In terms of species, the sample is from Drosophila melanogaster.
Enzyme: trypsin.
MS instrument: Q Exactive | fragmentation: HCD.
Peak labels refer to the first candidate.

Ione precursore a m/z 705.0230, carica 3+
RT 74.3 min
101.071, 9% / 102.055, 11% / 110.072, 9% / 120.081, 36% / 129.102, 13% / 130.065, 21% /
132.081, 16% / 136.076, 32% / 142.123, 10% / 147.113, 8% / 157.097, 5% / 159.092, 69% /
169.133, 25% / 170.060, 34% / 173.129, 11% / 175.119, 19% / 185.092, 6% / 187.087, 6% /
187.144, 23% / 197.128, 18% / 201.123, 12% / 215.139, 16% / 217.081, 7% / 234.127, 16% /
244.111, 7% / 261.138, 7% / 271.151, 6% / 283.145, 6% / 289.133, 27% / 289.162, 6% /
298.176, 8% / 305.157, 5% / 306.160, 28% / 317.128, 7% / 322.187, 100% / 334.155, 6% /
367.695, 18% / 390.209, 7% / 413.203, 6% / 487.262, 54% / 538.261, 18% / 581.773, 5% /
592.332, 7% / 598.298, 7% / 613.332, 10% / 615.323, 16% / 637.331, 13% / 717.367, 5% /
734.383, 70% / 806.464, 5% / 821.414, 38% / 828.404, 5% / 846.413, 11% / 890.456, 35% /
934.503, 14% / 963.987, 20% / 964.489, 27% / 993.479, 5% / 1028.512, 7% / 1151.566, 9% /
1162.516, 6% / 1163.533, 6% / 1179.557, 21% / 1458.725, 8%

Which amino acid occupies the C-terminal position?
Arginine (R)

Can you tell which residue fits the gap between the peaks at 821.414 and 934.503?
The spacing of 113.089 matches leucine or isoleucine (L/I), whose residue mass is 113.084.

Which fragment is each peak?
* 175.119 = y1+
* 322.187 = y2+
* 538.261 = y4+
* 637.331 = y5+
* 734.383 = y6+
* 367.695 = y6++
* 821.414 = y7+
* 934.503 = y8+
* 890.456 = y16++
* 963.987 = y17++
* 334.155 = b2+
* 1179.557 = b10+
* 305.157 = y2-NH3+
* 581.773 = b10-NH3++
* 1458.725 = b13-H2O+
* 306.160 = a2+
* 1151.566 = a10+
* 157.097 = int(SP-CO)
* 169.133 = int(PV-CO)
* 173.129 = int(LS-CO)
* 185.092 = int(SP)
* 197.128 = int(PV)
* 201.123 = int(LS)
* 217.081 = int(SE)
* 271.151 = int(GGR)
* 298.176 = int(LSP)
* 413.203 = int(PVTD)
* 102.055 = E immonium
* 120.081 = F immonium
* 136.076 = Y immonium
* 159.092 = W immonium
* 964.489 = y17++ isotope

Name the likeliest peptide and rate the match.
WFGGRPVYSELSPVTDFR 99%

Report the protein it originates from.
Splicing factor U2af 38 kDa subunit (U2af38, Q94535), residues 136 to 153.

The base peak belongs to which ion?
The peak at m/z 322.187 is assigned to y2+, which represents the last 2 residues (FR), charge 1+.

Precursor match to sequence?
Against the calculated m/z of 705.0216, the error is +2.0 ppm.

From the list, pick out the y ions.
y1, y2, y4, y5, y6, y7, y8, y16 and y17.